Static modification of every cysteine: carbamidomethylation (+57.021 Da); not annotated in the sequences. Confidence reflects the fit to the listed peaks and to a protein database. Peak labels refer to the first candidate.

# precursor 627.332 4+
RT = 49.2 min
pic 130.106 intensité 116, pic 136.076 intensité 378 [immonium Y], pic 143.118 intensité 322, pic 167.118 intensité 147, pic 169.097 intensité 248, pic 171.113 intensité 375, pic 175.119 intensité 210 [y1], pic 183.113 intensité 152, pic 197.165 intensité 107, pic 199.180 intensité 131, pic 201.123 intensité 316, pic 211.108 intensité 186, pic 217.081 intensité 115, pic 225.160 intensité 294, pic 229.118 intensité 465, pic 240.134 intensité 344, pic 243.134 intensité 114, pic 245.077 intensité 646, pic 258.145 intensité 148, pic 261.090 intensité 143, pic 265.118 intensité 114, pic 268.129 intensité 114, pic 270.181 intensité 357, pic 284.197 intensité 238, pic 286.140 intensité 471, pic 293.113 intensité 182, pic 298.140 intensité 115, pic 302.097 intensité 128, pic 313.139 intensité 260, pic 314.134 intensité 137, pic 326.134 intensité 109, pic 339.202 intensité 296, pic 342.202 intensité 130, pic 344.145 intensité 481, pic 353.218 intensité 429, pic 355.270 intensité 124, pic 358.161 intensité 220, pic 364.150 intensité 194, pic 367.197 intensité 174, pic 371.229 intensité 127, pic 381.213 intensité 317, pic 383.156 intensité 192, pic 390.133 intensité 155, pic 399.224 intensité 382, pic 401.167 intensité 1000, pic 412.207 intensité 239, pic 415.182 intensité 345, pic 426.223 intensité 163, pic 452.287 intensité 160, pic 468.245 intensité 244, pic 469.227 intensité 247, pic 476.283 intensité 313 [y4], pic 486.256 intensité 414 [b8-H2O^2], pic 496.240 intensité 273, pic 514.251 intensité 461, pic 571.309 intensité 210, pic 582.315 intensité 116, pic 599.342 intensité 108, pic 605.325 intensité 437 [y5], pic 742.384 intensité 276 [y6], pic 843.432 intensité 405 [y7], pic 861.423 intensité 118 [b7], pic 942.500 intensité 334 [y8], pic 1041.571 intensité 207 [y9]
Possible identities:
1. KMMEEIVKYEALVVTHESTIR (prob. 90%)
PTMs: none; Elemental formula: C110H184N28O34S2; Matched intensity: 19%; Bond coverage: 8 of 20; Order not shown by the fragments: K1-V7, K8-L12, S18-I20

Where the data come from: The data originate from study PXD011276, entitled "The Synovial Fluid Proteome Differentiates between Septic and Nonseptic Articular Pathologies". Species sampled: Equus caballus. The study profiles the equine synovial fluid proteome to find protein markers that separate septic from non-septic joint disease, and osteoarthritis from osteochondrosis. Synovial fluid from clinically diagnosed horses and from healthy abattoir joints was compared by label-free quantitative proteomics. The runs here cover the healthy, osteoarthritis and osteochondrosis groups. Sample conditions: material: synovial fluid; health: osteoarthritis; extract: ProteoMiner low-abundance protein enrichment, on-bead tryptic digest. Proteins were digested with trypsin. Measured on Q Exactive.